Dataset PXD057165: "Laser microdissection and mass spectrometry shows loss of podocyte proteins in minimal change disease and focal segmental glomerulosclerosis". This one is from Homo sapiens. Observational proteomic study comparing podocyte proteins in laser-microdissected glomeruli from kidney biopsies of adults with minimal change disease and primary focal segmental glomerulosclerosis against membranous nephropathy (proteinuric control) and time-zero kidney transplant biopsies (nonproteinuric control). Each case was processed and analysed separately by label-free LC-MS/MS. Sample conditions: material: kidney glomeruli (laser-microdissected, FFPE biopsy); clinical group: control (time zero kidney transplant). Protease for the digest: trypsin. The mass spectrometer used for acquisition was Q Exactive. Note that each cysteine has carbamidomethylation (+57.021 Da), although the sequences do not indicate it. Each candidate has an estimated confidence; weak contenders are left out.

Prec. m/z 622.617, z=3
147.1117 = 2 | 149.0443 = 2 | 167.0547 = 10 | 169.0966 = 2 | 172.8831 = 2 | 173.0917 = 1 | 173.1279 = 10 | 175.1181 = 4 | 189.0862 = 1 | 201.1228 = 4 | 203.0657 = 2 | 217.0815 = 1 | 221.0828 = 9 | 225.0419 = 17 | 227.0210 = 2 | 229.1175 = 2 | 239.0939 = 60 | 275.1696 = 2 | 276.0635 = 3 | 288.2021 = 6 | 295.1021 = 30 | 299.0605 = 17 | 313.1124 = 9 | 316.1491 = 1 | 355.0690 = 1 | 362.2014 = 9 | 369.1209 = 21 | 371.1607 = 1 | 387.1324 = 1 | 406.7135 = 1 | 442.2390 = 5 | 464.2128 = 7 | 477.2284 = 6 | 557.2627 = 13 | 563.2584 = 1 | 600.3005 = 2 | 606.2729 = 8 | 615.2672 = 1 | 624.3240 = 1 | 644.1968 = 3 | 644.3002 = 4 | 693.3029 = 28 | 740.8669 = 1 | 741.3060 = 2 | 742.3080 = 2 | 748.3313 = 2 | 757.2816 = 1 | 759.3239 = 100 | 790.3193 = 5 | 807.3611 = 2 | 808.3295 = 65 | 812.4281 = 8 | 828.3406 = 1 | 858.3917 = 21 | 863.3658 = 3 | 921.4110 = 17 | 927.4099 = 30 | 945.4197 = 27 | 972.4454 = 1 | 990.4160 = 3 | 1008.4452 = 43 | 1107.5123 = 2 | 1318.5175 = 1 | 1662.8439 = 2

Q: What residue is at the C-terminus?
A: Lysine (K).

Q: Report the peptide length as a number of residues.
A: Length: 18 residues.

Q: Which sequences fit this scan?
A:
1. RSPTDSDVSLDSEDSGAK 0.99

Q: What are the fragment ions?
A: {"y1": 147.1117, "y3": 275.1696, "y4": 362.2014, "y5": 477.2284, "y6": 606.2729, "y7": 693.3029, "y8": 808.3295, "y9": 921.4110, "y10": 1008.4452, "y11": 1107.5123, "b4": 442.2390, "b5": 557.2627, "b6": 644.3002, "b7": 759.3239, "b8": 858.3917, "b9": 945.4197, "y2-NH3": 201.1228, "y4-NH3^2": 173.0917, "y8-H2O": 790.3193, "b7-H2O": 741.3060, "b7-H2O^2": 371.1607, "b9-H2O": 927.4099, "b9-H2O^2": 464.2128, "int TD-CO": 189.0862, "int DS": 203.0657, "int TD": 217.0815, "int LD": 229.1175, "int SLD": 316.1491}

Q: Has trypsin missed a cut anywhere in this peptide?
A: Cleavage did not occur after R1; the total is 1.

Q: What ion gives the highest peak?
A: That's b7 at m/z 759.3239, in other words the first 7 residues (RSPTDSD), charge 1+.

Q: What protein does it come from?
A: Isoform 2 of Synaptopodin (SYNPO, Q8N3V7-2), residues 853 to 870.

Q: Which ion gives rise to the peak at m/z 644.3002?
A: The peak at m/z 644.3002 is b6: the first 6 residues (RSPTDS), charge 1+.